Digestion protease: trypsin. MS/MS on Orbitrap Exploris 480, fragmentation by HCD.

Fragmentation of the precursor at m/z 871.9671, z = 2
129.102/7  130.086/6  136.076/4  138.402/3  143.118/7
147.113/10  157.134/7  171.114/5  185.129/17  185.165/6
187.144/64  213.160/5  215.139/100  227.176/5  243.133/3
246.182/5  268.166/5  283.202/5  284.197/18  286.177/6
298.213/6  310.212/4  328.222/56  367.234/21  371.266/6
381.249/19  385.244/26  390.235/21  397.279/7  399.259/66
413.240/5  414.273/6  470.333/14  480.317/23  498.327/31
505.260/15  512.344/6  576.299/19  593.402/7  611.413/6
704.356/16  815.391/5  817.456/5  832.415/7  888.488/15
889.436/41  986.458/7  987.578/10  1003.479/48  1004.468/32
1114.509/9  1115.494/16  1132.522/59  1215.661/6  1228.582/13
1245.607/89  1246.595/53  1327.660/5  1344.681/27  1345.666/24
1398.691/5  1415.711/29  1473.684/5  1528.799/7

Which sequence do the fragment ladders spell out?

Precursor (2+) at m/z 871.9671: neutral mass 1741.920 Da.

y-ion series, C-terminus onward, starting at 19.018 (water plus a proton):
y1 147.113: +128.095 = K
y2 246.182: +99.069 = V
y4 390.235: +144.053 = a gap that could be G + S
y5 505.260: +115.025 = D
y6 576.299: +71.039 = A
y7 704.356: +128.057 = Q
y8 832.415: +128.059 = Q
y9 889.436: +57.021 = G
y10 1003.479: +114.043 = N
y11 1132.522: +129.043 = E
y12 1245.607: +113.085 = L/I
y13 1344.681: +99.074 = V
y14 1415.711: +71.030 = A
y15 1528.799: +113.088 = L/I
How far from the last y ion to MH+? 214.13 = a gap that could be L/I + T

Reading the b ions from the N-terminus, with a proton (1.007) as the start:
b2 215.139: +214.132 = a gap that could be L/I + T
b3 328.222: +113.083 = L/I
b4 399.259: +71.037 = A
b5 498.327: +99.068 = V
b6 611.413: +113.086 = L/I

Partial sequence: (214.132 Da)LAVLENGQQAD(144.053 Da)VK. Read L as L or I.

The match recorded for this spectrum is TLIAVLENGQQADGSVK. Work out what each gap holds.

The gap of 214.132 is TL, calculated 214.132.
The gap of 144.053 is GS, calculated 144.053.
The whole peptide comes to 1741.921 Da, against 1741.920 measured.

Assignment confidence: very high
Interpreted peaks: 129.102 [y1-H2O]; 130.086 [y1-NH3]; 143.118 [internal AV-CO]; 147.113 [y1]; 157.134 [internal IA-CO]; 171.114 [internal AV]; 185.129 [internal IA]; 185.165 [internal VL-CO]; 187.144 [a2]; 213.160 [internal VL]; 215.139 [b2]; 227.176 [internal LI]; 243.133 [internal LE]; 246.182 [y2]; 284.197 [internal IAV]; 298.213 [internal LIA]; 310.212 [b3-H2O]; 328.222 [b3]; 371.266 [a4]; 381.249 [b4-H2O]; 390.235 [y4]; 397.279 [internal LIAV]; 399.259 [b4]; 413.240 [internal AVLE]; 470.333 [a5]; 480.317 [b5-H2O]; 498.327 [b5]; 505.260 [y5]; 576.299 [y6]; 593.402 [b6-H2O]; 611.413 [b6]; 704.356 [y7]; 815.391 [y8-NH3]; 832.415 [y8]; 889.436 [y9]; 986.458 [y10-NH3]; 1003.479 [y10]; 1114.509 [y11-H2O]; 1115.494 [y11-NH3]; 1132.522 [y11]; 1228.582 [y12-NH3]; 1245.607 [y12]; 1344.681 [y13]; 1398.691 [y14-NH3]; 1415.711 [y14]; 1528.799 [y15]